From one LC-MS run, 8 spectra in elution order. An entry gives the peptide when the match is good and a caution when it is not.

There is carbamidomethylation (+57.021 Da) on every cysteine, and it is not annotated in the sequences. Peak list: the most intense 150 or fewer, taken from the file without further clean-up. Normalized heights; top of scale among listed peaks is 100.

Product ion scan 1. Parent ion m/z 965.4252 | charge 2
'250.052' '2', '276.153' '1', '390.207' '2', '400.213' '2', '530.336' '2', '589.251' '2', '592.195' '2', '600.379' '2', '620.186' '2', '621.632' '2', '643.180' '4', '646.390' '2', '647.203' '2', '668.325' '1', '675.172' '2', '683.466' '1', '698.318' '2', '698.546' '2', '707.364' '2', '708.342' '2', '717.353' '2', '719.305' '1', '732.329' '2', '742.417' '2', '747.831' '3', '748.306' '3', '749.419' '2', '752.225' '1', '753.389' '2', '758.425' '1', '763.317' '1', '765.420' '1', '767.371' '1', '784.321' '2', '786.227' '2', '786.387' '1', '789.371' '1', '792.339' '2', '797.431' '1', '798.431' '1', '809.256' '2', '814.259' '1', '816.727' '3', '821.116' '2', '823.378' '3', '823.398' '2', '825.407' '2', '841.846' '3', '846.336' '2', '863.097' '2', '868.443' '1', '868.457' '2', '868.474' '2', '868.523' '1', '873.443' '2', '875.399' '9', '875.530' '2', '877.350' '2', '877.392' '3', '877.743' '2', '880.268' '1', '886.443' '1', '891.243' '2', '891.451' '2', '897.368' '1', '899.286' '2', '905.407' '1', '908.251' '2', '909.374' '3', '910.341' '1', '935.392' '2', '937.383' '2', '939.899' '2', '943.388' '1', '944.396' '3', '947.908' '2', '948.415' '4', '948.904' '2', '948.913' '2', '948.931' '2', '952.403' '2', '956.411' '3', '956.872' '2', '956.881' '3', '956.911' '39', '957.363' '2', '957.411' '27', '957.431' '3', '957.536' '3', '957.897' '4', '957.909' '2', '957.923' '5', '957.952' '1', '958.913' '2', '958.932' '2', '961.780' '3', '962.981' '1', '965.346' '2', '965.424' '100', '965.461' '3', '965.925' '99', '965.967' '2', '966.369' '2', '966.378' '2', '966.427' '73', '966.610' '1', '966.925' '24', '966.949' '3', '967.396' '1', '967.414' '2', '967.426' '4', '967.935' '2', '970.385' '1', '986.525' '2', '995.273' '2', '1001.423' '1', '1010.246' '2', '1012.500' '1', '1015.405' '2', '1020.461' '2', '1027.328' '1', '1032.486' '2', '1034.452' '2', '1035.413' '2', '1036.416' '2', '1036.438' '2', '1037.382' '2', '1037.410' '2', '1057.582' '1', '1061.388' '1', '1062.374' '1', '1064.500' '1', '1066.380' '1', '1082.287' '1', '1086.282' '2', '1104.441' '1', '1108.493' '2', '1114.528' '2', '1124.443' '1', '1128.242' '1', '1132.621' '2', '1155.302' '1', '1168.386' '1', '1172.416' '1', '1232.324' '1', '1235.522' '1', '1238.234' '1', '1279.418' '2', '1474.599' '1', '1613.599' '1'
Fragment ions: y2 +EK = 276.15, b4 = 400.21, b7 +GHN = 708.34, b8 +D = 823.38, b9 +E = 952.40, y15-18^2+ = 841.85, b9-17 = 935.39, prec-18^2+ = 956.41, prec-17^2+ = 956.91, prec^2+ = 965.42, prec-17^2+ M+1 = 957.41, prec^2+ M+1 = 965.93
Ranked matches:
#1 QTGLGHNDECNTNVNEK (leaning, 80%)

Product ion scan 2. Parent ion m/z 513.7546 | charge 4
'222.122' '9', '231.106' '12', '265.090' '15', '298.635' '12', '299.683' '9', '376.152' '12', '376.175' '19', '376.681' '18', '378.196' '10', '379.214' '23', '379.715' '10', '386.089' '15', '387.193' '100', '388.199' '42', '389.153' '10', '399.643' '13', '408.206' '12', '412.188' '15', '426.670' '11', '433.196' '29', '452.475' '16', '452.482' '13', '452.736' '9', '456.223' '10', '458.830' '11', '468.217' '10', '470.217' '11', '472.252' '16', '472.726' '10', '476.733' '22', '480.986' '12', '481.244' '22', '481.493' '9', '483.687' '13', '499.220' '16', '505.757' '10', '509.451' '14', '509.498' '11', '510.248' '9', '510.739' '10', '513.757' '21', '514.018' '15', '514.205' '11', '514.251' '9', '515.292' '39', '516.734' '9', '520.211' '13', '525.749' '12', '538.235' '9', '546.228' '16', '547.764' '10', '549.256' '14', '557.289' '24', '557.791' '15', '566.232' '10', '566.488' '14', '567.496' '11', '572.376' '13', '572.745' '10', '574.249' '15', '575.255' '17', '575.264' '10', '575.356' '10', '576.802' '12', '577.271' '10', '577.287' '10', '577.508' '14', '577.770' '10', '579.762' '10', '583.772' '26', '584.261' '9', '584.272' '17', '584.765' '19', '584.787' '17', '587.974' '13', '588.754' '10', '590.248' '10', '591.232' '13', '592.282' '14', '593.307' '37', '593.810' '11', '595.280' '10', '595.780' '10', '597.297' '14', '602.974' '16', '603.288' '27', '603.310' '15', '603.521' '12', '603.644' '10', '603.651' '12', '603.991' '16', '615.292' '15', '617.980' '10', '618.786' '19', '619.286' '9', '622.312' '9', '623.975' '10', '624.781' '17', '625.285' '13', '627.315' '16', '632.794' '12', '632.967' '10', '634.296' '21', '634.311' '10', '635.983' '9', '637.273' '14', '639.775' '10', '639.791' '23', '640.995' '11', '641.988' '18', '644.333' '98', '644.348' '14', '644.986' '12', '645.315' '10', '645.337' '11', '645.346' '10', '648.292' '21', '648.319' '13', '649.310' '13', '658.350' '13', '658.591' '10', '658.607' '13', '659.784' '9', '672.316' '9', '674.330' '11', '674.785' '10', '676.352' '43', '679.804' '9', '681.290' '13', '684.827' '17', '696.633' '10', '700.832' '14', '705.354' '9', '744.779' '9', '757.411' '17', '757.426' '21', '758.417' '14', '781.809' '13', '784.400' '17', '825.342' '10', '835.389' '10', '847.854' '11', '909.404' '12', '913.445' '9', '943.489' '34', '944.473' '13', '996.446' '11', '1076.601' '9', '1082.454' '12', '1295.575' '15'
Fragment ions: y3 +PDR = 387.19, y5 +EK = 644.33, y6 +I = 757.43, y6^2+ = 379.21, y8 +GE = 943.49, y8^2+ = 472.25, y10^2+ +EL = 593.31, y15^3+ = 557.29, y16^3+ +H = 602.97, y16^4+ = 452.48, y17^3+ +N = 641.00, b5^2+ = 298.64, b9 = 996.45, b11^2+ +LG = 583.77, b12 +E = 1295.58, b12^2+ = 648.29, b13^3+ +I = 470.22, y5-17 = 627.32, y10-17^2+ = 584.79, b7-17^2+ = 376.15, b11-17^2+ = 575.26, b12-17^2+ = 639.79, prec-17^4+ = 509.50, int(HGRG) = 408.21, y6^2+ M+1 = 379.72, y3 M+1 = 388.20, y16^4+ M+1 = 452.74, b11^2+ M+1 = 584.27, y10^2+ M+1 = 593.81, y16^3+ M+1 = 603.31, y16^3+ M+2 = 603.64
Ranked matches:
#1 MNHGRGDVELGEIEKPDR (confident, 99%)

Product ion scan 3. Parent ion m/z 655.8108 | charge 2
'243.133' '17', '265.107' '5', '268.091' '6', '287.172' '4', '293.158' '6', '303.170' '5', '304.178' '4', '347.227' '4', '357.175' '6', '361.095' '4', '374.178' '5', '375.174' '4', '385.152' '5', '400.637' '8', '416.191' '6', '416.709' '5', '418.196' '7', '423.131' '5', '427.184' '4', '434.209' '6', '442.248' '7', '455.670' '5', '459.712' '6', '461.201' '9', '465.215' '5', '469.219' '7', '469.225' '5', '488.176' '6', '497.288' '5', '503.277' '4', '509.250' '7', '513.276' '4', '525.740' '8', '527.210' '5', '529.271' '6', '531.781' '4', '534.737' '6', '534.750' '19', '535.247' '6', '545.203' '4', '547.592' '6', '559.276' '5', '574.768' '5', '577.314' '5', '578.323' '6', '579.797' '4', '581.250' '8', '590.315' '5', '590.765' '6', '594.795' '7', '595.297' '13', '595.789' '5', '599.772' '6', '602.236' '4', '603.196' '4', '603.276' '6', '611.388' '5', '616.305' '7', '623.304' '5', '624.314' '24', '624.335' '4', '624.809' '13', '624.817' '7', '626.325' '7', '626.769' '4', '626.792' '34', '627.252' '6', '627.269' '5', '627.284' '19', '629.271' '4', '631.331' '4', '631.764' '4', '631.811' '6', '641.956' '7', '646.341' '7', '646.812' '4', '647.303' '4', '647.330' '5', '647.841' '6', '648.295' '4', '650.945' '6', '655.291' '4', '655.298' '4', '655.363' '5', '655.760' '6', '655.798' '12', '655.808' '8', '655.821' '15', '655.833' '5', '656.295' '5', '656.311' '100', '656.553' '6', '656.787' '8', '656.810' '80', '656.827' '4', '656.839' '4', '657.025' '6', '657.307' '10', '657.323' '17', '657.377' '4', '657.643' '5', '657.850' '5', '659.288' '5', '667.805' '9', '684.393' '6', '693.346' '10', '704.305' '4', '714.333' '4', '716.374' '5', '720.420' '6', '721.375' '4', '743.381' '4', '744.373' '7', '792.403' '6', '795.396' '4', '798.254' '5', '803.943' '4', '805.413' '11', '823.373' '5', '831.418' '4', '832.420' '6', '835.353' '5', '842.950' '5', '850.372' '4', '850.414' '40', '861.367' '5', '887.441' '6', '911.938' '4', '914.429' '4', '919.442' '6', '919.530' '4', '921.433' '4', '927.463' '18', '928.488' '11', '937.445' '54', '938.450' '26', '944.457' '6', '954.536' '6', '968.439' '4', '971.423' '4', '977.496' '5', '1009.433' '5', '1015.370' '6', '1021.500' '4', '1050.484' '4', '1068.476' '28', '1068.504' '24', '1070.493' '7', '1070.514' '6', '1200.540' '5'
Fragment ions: y3 +ISK = 347.23, y5 +TE = 577.31, y8 +GTD = 850.41, y9 +S = 937.45, y9^2+ = 469.23, y10 +M = 1068.48, y10^2+ = 534.75, b2 +IE = 243.13, b3 +M = 374.18, b4 +S = 461.20, b8 = 835.35, y8-18 = 832.42, y8-18^2+ = 416.71, y9-18 = 919.44, y10-18 = 1050.48, y10-18^2+ = 525.74, y11-17^2+ = 590.77, prec-18^2+ = 646.81, prec-17^2+ = 647.30, prec^2+ = 655.81, y10^2+ M+1 = 535.25, y9 M+1 = 938.45
Ranked matches:
#1 IEMSGTDTEISK (fairly confident, 90%)

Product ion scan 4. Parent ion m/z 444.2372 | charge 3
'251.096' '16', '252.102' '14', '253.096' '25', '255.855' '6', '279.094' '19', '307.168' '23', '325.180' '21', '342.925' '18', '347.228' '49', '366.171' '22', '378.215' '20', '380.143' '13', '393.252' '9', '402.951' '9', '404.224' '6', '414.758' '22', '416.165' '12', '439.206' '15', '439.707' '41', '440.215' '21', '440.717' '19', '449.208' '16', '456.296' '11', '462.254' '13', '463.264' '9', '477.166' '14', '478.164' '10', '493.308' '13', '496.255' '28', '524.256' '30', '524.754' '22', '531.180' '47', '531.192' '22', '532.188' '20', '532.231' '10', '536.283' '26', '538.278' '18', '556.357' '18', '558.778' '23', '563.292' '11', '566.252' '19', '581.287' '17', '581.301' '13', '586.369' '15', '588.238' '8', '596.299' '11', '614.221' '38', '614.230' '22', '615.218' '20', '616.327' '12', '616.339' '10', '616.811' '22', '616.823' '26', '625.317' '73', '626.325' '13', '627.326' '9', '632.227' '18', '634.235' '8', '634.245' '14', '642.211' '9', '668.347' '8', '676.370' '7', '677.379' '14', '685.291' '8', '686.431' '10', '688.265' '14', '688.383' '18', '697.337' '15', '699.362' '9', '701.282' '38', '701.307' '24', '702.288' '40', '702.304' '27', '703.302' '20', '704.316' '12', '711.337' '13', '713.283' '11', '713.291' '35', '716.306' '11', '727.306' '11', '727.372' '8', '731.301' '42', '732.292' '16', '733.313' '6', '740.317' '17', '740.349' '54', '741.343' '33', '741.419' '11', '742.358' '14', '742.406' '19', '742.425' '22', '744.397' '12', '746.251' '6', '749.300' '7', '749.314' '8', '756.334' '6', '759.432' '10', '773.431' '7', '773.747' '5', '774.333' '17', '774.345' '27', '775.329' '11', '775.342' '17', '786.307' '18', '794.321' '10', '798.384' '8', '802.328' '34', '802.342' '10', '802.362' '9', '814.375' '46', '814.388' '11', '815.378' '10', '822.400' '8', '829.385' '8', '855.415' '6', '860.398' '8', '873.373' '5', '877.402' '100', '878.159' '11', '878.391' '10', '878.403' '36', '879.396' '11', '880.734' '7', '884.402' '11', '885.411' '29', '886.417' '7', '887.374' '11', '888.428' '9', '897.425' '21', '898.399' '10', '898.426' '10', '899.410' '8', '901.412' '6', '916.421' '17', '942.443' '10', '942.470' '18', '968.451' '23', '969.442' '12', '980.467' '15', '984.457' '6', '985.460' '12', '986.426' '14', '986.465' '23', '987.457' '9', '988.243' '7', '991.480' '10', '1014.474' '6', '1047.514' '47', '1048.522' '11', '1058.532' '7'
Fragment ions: y3 +TVK = 347.23, y4 +D = 462.25, y5 +Y = 625.32, y6 +D = 740.35, y7 +H = 877.40, y7^2+ = 439.21, y9 +GI = 1047.51, y9^2+ = 524.26, y11^2+ +AI = 616.33, b7-18 = 688.38, y9^2+ M+1 = 524.75, y5 M+1 = 626.33, y5 M+2 = 627.33, y7 M+1 = 878.40, y9 M+1 = 1048.52
Ranked matches:
#1 VAIGIHDYDTVK (confident, 99%)

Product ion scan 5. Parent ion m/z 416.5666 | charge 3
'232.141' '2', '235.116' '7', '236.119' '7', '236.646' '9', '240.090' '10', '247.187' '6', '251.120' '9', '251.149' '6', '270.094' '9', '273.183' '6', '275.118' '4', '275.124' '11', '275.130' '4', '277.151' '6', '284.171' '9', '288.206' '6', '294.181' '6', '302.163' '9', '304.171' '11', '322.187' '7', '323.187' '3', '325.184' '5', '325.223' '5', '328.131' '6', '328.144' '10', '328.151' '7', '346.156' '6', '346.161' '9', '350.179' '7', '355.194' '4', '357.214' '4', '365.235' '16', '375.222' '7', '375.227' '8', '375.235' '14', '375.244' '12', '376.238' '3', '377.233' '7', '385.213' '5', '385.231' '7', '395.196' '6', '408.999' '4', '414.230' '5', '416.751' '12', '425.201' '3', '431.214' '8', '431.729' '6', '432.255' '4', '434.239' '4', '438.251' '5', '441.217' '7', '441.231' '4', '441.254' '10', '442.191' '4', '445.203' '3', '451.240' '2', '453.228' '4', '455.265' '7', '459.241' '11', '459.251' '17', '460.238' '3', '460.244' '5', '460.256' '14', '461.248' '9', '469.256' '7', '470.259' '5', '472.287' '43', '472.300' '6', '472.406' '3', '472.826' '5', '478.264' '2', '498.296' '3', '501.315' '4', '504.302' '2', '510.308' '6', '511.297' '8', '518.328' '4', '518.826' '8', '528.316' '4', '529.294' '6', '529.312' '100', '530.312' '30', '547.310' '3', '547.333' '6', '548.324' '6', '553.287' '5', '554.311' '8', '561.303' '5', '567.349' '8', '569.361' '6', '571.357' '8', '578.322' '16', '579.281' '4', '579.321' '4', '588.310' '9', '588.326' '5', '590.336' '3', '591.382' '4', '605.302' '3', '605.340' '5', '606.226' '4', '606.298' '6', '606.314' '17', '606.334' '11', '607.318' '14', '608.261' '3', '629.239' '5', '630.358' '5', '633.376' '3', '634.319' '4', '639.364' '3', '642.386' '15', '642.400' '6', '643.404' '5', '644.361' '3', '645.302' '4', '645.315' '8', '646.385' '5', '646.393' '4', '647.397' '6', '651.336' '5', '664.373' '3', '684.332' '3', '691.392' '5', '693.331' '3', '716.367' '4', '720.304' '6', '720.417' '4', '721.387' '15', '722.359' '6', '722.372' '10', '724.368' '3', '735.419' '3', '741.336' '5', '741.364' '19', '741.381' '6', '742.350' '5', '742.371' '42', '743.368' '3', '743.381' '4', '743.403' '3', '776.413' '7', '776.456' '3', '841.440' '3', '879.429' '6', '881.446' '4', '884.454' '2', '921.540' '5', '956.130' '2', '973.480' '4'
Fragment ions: y2 +IR = 288.21, y3 +S = 375.24, y4 +P = 472.29, y4^2+ = 236.65, y5 +G = 529.31, y6 +I = 642.39, b2 +HH = 275.12, b3 +A = 346.16, b4 +L = 459.25, b5 +F = 606.31, b7 +IG = 776.41, y4-17 = 455.27, y5-18 = 511.30, y10-17^2+ = 547.31, b3-18 = 328.15, b4-18 = 441.23, b5-18 = 588.31, a5 = 578.32, int(HAL) = 322.19, int(IGPS) = 355.19, int(HALF) = 469.26, int(HAL) M+1 = 323.19, y3 M+1 = 376.24, y5 M+1 = 530.31, a5 M+1 = 579.32
Ranked matches:
#1 HHALFIGPSIR (fairly confident, 90%)

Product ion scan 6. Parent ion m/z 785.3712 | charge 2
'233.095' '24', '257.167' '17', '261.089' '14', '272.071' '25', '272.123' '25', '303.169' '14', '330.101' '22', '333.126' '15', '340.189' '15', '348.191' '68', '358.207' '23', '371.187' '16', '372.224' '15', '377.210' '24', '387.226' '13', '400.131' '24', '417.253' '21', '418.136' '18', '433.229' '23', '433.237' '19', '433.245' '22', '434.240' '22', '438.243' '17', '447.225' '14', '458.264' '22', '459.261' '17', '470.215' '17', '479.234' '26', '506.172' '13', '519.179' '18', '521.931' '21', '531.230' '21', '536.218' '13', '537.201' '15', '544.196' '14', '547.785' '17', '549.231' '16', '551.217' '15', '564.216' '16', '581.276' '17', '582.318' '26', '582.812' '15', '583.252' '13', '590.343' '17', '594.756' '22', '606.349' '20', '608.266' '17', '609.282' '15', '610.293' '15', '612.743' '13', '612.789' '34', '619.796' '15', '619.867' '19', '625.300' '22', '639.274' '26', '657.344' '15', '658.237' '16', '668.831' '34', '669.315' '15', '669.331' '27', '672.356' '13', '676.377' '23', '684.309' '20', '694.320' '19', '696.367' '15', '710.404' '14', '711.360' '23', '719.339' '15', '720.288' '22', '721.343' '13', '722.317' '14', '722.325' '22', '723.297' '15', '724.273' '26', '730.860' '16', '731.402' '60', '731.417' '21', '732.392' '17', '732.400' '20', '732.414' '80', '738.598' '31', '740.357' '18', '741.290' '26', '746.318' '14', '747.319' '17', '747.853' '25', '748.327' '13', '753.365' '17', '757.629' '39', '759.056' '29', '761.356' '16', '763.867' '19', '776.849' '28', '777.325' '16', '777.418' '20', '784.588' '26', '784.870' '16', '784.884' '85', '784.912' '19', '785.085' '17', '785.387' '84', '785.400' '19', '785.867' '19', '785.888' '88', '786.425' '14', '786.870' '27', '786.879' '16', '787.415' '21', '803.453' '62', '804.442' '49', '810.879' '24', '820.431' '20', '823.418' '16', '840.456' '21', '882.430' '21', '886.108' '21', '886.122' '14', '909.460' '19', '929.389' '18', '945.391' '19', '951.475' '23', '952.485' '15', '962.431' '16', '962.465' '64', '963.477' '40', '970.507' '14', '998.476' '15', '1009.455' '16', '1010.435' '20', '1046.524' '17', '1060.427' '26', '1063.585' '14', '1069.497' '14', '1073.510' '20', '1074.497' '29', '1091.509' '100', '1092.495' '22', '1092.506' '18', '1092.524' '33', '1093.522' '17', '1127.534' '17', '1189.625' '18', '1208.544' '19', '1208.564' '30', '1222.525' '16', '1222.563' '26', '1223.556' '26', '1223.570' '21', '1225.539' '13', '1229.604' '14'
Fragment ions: y4 = 433.24, y7 +GLQ = 731.40, y9 +CA = 962.47, y10 +E = 1091.51, y11 +M = 1222.56, b3 +SFL = 348.19, b4 +M = 479.23, b5 +E = 608.27, b9 = 1009.46, b11 +QA = 1208.54, y6-17 = 657.34, y10-18 = 1073.51, y10-17 = 1074.50, prec-17^2+ = 776.85, int(ECAG) = 418.14, y7 M+1 = 732.40, y9 M+1 = 963.48, y10 M+1 = 1092.51, y11 M+1 = 1223.56, y11 M+1 = 1223.57
Ranked matches:
#1 SFLMECAGLQATNK (confident, 99%)

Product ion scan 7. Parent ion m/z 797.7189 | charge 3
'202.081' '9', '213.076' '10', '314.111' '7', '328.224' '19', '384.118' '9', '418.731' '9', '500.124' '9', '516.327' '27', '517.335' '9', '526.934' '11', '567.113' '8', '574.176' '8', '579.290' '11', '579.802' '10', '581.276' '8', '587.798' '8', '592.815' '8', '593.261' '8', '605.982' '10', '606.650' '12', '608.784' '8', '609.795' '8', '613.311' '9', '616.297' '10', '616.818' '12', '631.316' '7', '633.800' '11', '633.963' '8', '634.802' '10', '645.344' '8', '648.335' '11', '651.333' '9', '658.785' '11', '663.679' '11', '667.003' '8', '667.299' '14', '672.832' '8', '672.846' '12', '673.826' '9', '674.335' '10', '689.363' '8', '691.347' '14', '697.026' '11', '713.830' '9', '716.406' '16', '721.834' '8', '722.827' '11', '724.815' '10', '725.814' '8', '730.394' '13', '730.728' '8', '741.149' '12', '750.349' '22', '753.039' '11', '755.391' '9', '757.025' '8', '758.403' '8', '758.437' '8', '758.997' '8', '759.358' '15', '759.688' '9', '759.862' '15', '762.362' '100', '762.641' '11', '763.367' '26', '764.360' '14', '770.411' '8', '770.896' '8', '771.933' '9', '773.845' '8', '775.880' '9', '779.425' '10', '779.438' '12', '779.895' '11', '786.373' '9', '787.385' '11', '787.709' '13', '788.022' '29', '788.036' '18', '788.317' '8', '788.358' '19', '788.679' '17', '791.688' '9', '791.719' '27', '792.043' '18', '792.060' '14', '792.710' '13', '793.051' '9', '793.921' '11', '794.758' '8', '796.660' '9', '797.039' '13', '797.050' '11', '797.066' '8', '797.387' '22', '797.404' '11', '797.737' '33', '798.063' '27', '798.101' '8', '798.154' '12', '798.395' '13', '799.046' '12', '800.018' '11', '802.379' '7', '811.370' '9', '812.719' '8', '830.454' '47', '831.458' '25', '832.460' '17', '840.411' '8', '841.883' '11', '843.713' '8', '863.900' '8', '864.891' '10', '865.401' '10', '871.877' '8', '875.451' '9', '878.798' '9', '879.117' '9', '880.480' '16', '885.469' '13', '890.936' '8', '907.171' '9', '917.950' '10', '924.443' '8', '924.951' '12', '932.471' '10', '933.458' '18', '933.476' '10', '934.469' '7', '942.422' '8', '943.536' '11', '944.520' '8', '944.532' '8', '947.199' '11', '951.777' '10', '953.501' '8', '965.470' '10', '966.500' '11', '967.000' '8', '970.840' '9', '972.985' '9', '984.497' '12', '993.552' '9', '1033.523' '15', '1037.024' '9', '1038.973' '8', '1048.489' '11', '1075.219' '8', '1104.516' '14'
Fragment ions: y7 = 762.36, y8 +I = 875.45, y9 +G = 932.47, y11 +GD = 1104.52, y13^2+ +DN = 667.30, y14^2+ +D = 724.82, b4 = 516.33, b6 +EA = 716.41, b7 +N = 830.45, b8 +I = 943.54, b12^2+ = 672.83, y13-17^2+ = 658.79, y17-18^2+ = 864.89, b13-17^2+ = 721.83, b14-17^2+ = 750.35, b16-18^2+ = 863.90, prec-18^3+ = 791.72, prec-17^3+ = 792.04, b4 M+1 = 517.34, y7 M+1 = 763.37, prec-18^3+ M+1 = 792.06, b7 M+1 = 831.46, b7 M+2 = 832.46, y9 M+1 = 933.48, b8 M+1 = 944.53
Ranked matches:
#1 RFVLEANIDDNGDGIDDNTGLK (fairly confident, 90%)

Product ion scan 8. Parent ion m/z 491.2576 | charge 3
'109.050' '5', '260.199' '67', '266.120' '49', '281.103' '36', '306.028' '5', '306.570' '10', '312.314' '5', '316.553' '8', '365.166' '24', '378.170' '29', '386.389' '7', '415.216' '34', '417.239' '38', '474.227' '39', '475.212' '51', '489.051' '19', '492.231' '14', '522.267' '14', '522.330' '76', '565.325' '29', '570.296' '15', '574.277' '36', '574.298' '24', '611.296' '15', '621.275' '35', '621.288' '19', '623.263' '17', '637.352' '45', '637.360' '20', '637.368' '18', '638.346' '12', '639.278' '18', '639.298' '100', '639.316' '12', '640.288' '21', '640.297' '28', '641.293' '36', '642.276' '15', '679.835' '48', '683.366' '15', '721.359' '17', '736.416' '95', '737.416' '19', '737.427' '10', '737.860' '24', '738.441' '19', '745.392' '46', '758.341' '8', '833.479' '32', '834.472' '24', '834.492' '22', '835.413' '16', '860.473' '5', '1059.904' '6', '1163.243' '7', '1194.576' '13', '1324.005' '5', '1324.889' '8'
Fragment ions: y2 +LK = 260.20, y4 +YV = 522.33, y5 +D = 637.35, y6 +V = 736.42, y7 +P = 833.48, y7^2+ = 417.24, b2 +QH = 266.12, b5 +PEF = 639.30, b7 +PV = 835.41, b5-18 = 621.28, b10-18 = 1194.58, a5 = 611.30, int(VDY) = 378.17, int(PEFPV) = 570.30, b5 M+1 = 640.30, y6 M+1 = 737.42
Ranked matches:
#1 QHPEFPVDYVLK (confident, 99%)

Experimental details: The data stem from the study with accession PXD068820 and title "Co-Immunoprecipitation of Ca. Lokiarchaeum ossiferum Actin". The sample was obtained from Candidatus Lokiarchaeum ossiferum. Sample details: material: formaldehyde-crosslinked cell lysate; treatment: anti-Lokiactin antibody pull-down; extract: immunoprecipitation, on-bead digest. Digestion protease: trypsin. The mass spectrometer used for acquisition was timsTOF HT.